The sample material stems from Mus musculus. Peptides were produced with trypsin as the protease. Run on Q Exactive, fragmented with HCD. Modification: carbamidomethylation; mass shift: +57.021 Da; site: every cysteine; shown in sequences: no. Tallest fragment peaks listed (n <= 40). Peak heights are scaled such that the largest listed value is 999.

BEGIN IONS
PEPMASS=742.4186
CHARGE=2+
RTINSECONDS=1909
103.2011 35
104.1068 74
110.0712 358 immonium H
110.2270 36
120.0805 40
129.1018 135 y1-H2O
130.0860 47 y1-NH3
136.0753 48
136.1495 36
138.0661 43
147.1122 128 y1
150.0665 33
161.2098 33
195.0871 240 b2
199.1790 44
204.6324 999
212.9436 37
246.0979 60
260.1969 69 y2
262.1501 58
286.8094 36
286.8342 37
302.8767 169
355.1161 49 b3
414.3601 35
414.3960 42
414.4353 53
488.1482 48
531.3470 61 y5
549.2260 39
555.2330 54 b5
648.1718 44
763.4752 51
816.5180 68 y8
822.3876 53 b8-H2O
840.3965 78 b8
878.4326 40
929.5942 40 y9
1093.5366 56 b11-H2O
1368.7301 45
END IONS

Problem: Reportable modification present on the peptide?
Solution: Modifications to report: none.

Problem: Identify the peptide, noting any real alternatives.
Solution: HGCTVLTALGTILK
Confidence: near certain